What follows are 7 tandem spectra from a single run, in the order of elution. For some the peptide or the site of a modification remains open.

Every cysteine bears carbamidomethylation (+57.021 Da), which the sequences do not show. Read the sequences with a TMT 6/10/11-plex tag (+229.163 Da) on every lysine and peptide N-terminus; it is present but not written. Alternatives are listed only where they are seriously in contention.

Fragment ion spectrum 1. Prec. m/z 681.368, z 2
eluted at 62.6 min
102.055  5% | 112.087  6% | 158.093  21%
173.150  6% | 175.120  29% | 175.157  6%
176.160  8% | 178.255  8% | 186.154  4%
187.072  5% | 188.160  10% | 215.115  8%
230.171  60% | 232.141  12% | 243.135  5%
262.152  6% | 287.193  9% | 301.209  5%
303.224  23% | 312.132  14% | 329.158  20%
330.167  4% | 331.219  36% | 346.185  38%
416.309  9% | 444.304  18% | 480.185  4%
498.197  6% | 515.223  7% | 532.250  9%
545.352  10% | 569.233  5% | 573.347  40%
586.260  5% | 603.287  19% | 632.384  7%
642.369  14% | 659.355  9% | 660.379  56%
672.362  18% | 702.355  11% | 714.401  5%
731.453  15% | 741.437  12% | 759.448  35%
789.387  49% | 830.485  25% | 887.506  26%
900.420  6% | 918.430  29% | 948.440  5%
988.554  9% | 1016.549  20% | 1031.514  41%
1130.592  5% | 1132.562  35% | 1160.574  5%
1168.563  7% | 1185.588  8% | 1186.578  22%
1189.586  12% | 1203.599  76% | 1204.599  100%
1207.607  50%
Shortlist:
1. TLESVAGENGR: confident
Monoisotopic mass: 1360.7149 Da
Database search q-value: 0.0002
Peak assignments:
y1 175.12
y2 232.14
y3 346.19
y5 532.25
y6 603.29
y7 702.36
y8 789.39
y9 918.43
y10 1031.51
b1 331.22
b2 444.30
b3 573.35
b4 660.38
b5 759.45
b6 830.49
b7 887.51
b8 1016.55
b9 1130.59
y1-NH3 158.09
y2-NH3 215.12
y3-NH3 329.16
y5-NH3 515.22
y6-NH3 586.26
y9-H2O 900.42
b4-H2O 642.37
b5-H2O 741.44
a1 303.22
a2 416.31
a3 545.35
a4 632.38
a5 731.45
a8 988.55
precursor-H2O(2+) 672.36
int(GE) 187.07
int(LE) 243.14
int(LES) 330.17
imm(E) 102.06
imm(R-NH3) 112.09
tag ion 230.17

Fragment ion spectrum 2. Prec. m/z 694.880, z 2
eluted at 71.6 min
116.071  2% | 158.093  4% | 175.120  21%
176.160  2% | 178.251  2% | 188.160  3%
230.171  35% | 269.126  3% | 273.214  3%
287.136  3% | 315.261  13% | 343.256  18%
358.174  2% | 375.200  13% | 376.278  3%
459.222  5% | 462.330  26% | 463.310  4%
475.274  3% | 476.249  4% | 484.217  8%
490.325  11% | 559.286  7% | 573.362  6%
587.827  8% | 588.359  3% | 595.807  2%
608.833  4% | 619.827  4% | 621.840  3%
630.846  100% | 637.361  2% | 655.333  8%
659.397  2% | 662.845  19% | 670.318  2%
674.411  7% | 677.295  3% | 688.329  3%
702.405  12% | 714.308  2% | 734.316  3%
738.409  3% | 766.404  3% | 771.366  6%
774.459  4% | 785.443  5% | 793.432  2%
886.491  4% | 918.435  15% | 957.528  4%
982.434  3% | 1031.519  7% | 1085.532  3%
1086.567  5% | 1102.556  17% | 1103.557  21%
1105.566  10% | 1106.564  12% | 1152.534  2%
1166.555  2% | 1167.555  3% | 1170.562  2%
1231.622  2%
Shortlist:
1. EESFGYAK: possible
Peak assignments:
y1 376.28
tag ion 230.17
Probably mixed in: LFM(+15.99)EM(+15.99)TAER/2 at m/z 694.84, with y1 175.12, y3 375.20, y4 476.25, b2 490.33, b3 637.36, b4 766.40

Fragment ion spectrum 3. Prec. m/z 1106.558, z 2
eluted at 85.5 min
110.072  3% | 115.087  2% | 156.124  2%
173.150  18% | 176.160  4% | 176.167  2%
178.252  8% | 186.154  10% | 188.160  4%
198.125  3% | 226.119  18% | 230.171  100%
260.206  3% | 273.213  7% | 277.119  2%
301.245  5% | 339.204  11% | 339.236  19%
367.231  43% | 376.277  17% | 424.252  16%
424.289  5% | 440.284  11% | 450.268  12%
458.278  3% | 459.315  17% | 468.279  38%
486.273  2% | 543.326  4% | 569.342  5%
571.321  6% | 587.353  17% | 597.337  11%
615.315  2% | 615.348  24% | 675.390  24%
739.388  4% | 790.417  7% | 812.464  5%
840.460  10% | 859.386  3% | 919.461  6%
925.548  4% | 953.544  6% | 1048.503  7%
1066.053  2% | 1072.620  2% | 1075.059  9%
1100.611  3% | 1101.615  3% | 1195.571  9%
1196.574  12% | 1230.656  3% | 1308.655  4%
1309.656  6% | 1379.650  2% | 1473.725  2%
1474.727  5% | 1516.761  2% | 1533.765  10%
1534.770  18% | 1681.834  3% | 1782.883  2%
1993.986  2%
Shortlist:
1. HTFPQIFEEDSEM(+15.99)K: confident
Monoisotopic mass: 2211.0924 Da
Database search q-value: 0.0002
Peak assignments:
y1 376.28
y4 739.39
b1 367.23
b2 468.28
b3 615.35
b5 840.46
b6 953.54
b7 1100.61
b10 1473.73
y2-CH4SO 459.32
y4-CH4SO 675.39
y5-CH4SO 790.42
y6-CH4SO 919.46
y7-CH4SO 1048.50
y8-CH4SO 1195.57
y9-CH4SO 1308.66
y11-CH4SO 1533.77
b2-H2O 450.27
b3-H2O 597.34
a1 339.24
a2 440.28
a3 587.35
a5 812.46
a6 925.55
a7 1072.62
int(PQI) 339.20
int(FPQI) 486.27
int(PQIFE) 615.32
imm(H) 110.07
tag ion 230.17
b7+i 1101.62
y8-CH4SO+i 1196.57
y9-CH4SO+i 1309.66

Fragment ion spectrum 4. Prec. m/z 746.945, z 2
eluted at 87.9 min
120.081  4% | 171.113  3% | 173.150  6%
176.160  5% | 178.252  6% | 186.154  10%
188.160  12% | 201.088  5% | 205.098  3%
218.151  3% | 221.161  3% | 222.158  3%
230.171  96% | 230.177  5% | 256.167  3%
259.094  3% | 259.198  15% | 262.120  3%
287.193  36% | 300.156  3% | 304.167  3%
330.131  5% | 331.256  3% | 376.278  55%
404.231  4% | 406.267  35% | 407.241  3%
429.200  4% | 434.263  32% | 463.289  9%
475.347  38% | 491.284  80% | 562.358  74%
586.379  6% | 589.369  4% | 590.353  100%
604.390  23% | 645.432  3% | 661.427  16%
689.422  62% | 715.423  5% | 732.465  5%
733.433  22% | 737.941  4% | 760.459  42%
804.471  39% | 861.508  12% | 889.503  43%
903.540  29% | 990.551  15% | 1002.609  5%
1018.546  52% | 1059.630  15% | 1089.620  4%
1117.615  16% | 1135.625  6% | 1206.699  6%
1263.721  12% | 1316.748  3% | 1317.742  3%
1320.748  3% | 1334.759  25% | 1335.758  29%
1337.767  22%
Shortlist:
1. GFGVVAEEVK: confident
Monoisotopic mass: 1491.8703 Da
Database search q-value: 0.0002
Peak assignments:
y1 376.28
y2 475.35
y3 604.39
y4 733.43
y5 804.47
y6 903.54
y7 1002.61
y8 1059.63
y9 1206.70
b1 287.19
b2 434.26
b3 491.28
b4 590.35
b5 689.42
b6 760.46
b7 889.50
b8 1018.55
b9 1117.62
y3-H2O 586.38
y4-H2O 715.42
a1 259.20
a2 406.27
a3 463.29
a4 562.36
a5 661.43
a6 732.47
a7 861.51
a8 990.55
a9 1089.62
precursor-H2O(2+) 737.94
int(VA) 171.11
int(AE) 201.09
int(FG) 205.10
int(GVV) 256.17
int(EE) 259.09
int(VAE) 300.16
int(FGV) 304.17
int(AEE) 330.13
int(VAEE) 429.20
imm(F) 120.08
tag ion 230.17

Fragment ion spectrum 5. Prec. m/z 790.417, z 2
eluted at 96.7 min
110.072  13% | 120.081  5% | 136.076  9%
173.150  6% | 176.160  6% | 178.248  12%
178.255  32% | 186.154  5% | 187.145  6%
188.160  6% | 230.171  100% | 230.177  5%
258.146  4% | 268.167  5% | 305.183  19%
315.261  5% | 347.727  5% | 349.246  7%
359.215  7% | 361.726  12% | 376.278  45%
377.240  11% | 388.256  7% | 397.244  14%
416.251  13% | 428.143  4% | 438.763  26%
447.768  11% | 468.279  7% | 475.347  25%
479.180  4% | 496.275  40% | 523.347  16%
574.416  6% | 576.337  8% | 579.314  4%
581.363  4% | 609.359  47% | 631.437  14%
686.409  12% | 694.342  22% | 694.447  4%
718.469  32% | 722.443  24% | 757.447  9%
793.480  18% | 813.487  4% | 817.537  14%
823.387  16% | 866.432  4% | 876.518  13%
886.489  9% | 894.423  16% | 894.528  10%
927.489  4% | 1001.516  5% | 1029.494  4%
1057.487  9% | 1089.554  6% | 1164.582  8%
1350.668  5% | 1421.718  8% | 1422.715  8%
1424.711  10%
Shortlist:
1. WYDEAYFK: confident
Monoisotopic mass: 1578.8124 Da
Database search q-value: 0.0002
Peak assignments:
y1 376.28
y2 523.35
y3 686.41
y4 757.45
y5 886.49
y6 1001.52
y7 1164.58
b1 416.25
b2 579.31
b3 694.34
b4 823.39
b5 894.42
b6 1057.49
a1 388.26
a5 866.43
a6 1029.49
int(YDEA) 479.18
imm(F) 120.08
imm(Y) 136.08
tag ion 230.17

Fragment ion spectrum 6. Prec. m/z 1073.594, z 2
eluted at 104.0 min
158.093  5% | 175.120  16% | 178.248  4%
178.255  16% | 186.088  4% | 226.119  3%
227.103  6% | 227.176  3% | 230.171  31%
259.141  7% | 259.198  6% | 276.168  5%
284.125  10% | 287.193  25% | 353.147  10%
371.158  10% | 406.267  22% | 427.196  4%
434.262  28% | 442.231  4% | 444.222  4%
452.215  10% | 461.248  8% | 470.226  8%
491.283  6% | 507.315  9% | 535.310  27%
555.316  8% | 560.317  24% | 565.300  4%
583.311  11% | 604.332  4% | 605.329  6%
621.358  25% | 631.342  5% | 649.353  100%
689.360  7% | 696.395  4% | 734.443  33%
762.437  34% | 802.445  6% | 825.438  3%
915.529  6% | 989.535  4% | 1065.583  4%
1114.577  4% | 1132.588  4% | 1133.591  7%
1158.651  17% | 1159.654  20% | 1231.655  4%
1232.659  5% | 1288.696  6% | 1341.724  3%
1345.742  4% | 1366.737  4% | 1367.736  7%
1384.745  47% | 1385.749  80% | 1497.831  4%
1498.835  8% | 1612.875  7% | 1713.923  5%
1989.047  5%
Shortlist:
1. GFTNIPEGSVLIEVGQTR: confident
Monoisotopic mass: 2145.1633 Da
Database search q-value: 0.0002
Peak assignments:
y1 175.12
y2 276.17
y4 461.25
y5 560.32
y6 689.36
y7 802.45
y8 915.53
y11 1158.65
y13 1384.75
y14 1497.83
b1 287.19
b2 434.26
b3 535.31
b4 649.35
b5 762.44
b9 1132.59
b10 1231.66
y1-NH3 158.09
y2-NH3 259.14
y4-NH3 444.22
y13-H2O 1366.74
b4-H2O 631.34
b9-H2O 1114.58
a1 259.20
a2 406.27
a3 507.32
a4 621.36
a5 734.44
int(GQ) 186.09
int(PE) 227.10
int(LI) 227.18
int(PEG) 284.13
int(PEGS) 371.16
int(PEGSV) 470.23
int(PEGSVL) 583.31
tag ion 230.17
y11+i 1159.65
b10+i 1232.66
y13+i 1385.75

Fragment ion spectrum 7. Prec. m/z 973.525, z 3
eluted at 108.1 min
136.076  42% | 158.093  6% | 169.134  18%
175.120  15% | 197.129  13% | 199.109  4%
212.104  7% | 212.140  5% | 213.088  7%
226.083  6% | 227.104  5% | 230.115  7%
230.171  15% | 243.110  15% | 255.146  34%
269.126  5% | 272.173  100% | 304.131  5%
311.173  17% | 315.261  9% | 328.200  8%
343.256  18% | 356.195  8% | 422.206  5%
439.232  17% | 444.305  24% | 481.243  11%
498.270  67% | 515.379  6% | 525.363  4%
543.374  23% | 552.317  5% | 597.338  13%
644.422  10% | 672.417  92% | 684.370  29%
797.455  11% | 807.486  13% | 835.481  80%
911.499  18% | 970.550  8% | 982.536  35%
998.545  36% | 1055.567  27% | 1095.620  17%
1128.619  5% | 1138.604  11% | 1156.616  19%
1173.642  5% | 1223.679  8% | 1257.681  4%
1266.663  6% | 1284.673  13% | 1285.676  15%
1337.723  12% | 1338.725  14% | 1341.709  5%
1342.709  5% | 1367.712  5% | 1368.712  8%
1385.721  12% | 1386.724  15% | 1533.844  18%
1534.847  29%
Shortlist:
1. ITVEYYGTQTPVNQLANISVPEPR: confident
Monoisotopic mass: 2917.5388 Da
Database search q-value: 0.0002
Peak assignments:
y1 175.12
y2 272.17
y4 498.27
y5 597.34
y6 684.37
y7 797.46
y8 911.50
y9 982.54
y10 1095.62
y11 1223.68
y12 1337.72
y14 1533.84
b1 343.26
b2 444.31
b3 543.37
b4 672.42
b5 835.48
b6 998.55
b7 1055.57
b8 1156.62
b9 1284.67
b10 1385.72
y1-NH3 158.09
y2-NH3 255.15
y4-NH3 481.24
b3-H2O 525.36
b8-H2O 1138.60
b9-H2O 1266.66
b10-H2O 1367.71
a1 315.26
a3 515.38
a4 644.42
a5 807.49
a6 970.55
a8 1128.62
int(PV-CO) 169.13
int(PV) 197.13
int(TP) 199.11
int(TQ-H2O) 212.10
int(PE) 227.10
int(TQ) 230.12
int(NQ) 243.11
int(PVN) 311.17
int(NQL) 356.20
int(PVNQ) 439.23
int(PVNQL) 552.32
imm(Y) 136.08
tag ion 230.17
b9+i 1285.68
y12+i 1338.73
b10-H2O+i 1368.71
b10+i 1386.72
y14+i 1534.85

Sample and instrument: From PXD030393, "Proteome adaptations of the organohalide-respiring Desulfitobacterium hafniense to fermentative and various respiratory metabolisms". The material is from Desulfitobacterium hafniense DCB-2. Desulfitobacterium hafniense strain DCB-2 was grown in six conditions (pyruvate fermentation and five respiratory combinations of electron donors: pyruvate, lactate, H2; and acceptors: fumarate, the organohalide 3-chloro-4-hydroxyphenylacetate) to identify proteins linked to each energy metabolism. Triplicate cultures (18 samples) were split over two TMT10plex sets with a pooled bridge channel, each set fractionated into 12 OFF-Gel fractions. Sample details: strain: DCB-2; material: cells; extract: OFF-Gel peptide fraction; fraction: 02. For digestion, trypsin was used. Fragmentation: HCD; instrument: Orbitrap Fusion Lumos.